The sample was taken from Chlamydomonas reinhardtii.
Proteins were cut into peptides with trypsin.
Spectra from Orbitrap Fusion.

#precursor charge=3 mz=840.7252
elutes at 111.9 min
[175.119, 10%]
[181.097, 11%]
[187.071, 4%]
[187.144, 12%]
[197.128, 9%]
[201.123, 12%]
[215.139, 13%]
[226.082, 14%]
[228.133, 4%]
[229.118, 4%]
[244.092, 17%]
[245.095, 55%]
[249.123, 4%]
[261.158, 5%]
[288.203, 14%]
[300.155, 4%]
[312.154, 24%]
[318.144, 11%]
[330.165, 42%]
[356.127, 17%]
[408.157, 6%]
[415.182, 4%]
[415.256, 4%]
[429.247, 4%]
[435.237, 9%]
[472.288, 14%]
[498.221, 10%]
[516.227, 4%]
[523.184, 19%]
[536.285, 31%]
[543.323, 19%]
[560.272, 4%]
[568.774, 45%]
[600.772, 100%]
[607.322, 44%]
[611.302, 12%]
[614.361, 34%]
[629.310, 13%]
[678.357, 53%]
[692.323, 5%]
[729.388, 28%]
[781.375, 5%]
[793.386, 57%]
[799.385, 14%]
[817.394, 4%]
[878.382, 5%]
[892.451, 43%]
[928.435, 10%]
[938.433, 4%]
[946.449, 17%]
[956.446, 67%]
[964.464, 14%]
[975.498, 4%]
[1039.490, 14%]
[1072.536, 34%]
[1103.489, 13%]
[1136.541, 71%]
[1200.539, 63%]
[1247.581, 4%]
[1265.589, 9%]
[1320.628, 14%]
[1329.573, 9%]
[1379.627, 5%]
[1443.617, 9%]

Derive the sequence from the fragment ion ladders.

The neutral mass calculated from the precursor m/z 840.7252 and charge 3+ is 2519.154 Da.

y ladder (C-terminus first), start = water + proton (19.018):
y1 175.119: +156.101 = R
y2 288.203: +113.084 = L/I
y3 435.237: +147.034 = M(+15.99)
y4 536.285: +101.048 = T
y5 607.322: +71.037 = A
y6 678.357: +71.035 = A
y7 793.386: +115.029 = D
y8 956.446: +163.060 = Y
y9 1103.489: +147.043 = M(+15.99)
y10 1200.539: +97.050 = P
y11 1329.573: +129.034 = E
y12 1443.617: +114.044 = N
What is left from the last y ion to MH+: 1076.54 = an unassigned stretch

b-ion ladder, read starting at the N-terminus, from a single proton (1.007):
b2 215.139: +214.132 = possibly L/I + T
b3 330.165: +115.026 = D
b 629.310: +299.145 = possibly L/I + W
b 817.394: +188.084 = possibly S + T
b 964.464: +147.070 = F
b 1320.628: +356.164 = an unassigned stretch

Given the precursor mass, the b ion at 964.464 and the y ion at 1443.617 break bonds that are 113.09 apart: L/I

Together the steps give (214.132 Da)D(299.145 Da)(188.084 Da)FLNEPM(+15.99)YDAATM(+15.99)LR, with each open stretch written as its mass. Mass does not tell L from I, so L stands for either.

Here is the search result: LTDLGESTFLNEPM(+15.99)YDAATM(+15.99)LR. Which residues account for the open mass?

- LT: calculated 214.132, observed 214.132
- LGE: calculated 299.148, observed 299.145
- ST: calculated 188.080, observed 188.084
Total: 2519.156 Da calculated, 2519.154 Da from the precursor.

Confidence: almost certain
Annotation:
175.119 → y1
187.071 → int. GE
187.144 → a2
197.128 → b2-H2O
201.123 → int. DL-CO
215.139 → b2
226.082 → int. NE-H2O
228.133 → int. LN
229.118 → int. DL
244.092 → int. NE
245.095 → int. PM(+15.99)
249.123 → int. TF
261.158 → int. FL
288.203 → y2
300.155 → int. LGE
312.154 → b3-H2O
330.165 → b3
408.157 → int. PM(+15.99)Y
415.182 → int. DLGE
435.237 → y3
472.288 → y4-CH4SO
523.184 → int. PM(+15.99)YD
536.285 → y4
543.323 → y5-CH4SO
568.774 → y10-CH4SO 2+
600.772 → y10 2+
607.322 → y5
611.302 → b6-H2O
614.361 → y6-CH4SO
629.310 → b6
678.357 → y6
729.388 → y7-CH4SO
793.386 → y7
799.385 → b8-H2O
817.394 → b8
892.451 → y8-CH4SO
938.433 → y8-H2O
956.446 → y8
964.464 → b9
1039.490 → y9-CH4SO
1103.489 → y9
1136.541 → y10-CH4SO
1200.539 → y10
1265.589 → y11-CH4SO
1320.628 → b12
1329.573 → y11
1379.627 → y12-CH4SO
1443.617 → y12